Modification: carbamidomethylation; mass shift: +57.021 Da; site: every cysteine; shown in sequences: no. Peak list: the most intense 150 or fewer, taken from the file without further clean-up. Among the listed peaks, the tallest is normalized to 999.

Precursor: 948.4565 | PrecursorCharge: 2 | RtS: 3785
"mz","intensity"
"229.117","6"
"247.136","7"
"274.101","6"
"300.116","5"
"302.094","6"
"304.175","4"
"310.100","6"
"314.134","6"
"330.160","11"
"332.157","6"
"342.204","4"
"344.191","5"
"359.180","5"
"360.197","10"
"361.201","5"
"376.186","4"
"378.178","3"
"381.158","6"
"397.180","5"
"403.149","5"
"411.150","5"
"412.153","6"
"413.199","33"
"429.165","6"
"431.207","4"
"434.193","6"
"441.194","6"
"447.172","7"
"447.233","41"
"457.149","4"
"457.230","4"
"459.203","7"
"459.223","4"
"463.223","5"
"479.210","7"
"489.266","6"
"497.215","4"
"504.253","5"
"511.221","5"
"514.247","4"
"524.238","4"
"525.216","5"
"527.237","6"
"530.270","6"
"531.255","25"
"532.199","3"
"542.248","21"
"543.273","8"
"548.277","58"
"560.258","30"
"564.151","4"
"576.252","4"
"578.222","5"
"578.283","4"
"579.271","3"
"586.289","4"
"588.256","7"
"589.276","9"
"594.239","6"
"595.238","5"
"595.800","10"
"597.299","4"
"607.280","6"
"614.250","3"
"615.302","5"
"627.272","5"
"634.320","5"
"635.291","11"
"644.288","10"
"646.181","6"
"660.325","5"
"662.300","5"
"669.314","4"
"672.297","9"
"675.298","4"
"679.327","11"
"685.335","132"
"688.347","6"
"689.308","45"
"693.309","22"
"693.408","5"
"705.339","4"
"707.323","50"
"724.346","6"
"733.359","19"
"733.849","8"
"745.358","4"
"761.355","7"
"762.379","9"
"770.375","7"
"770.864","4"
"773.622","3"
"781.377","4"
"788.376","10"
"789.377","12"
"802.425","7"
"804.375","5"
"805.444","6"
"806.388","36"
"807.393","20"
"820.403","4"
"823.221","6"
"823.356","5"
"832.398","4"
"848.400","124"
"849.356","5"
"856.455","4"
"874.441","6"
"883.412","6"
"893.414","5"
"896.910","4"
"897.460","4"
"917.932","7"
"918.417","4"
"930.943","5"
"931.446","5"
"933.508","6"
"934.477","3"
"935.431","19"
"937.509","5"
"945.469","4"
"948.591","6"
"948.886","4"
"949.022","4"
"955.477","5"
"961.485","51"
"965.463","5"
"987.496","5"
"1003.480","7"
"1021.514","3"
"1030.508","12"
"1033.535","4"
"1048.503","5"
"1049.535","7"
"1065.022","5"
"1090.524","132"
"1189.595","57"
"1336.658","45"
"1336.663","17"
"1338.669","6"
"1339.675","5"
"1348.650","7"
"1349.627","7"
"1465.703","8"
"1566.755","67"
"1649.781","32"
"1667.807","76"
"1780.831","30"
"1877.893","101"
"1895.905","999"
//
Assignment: LDTTEFVELYHTSGQR (prob. 99%)
Formula: C83H126N22O29
Calculated monoisotopic mass: 1894.9061 Da
Mass error: -4.0 ppm
Bond coverage: 12 of 15
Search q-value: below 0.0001
Residues whose order the peaks leave open: L1-D2, G14-R16
Peak assignments:
1895.905  prec
1090.524  y9
685.335  y6
848.400  y7
1667.807  y14
1566.755  y13
548.277  y5
1189.595  y10
961.485  y8
707.323  b6
689.308  b6-H2O
447.233  y4
806.388  b7
413.199  b4-H2O
1649.781  y14-H2O
560.258  b5
531.255  y5-NH3
542.248  b5-H2O
807.393  b7 13C
733.359  y12++
935.431  b8
1336.663  y11
1030.508  b9-H2O
330.160  b3
679.327  a6
788.376  b7-H2O
360.197  y3
1465.703  y12
447.172  internal DTTE
479.210  internal TTEF
1348.650  b11
229.117  b2
489.266  internal FVEL
883.412  y15-NH3++
530.270  y5-H2O
724.346  y12-H2O++
361.201  y3 13C
1048.503  b9
660.325  y11-NH3++
342.204  internal VEL
586.289  y10-H2O++
376.186  internal EFV
431.207  b4

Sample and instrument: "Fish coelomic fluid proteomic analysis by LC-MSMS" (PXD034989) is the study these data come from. Digestion of the proteins employed trypsin. The measurements were made on timsTOF Pro.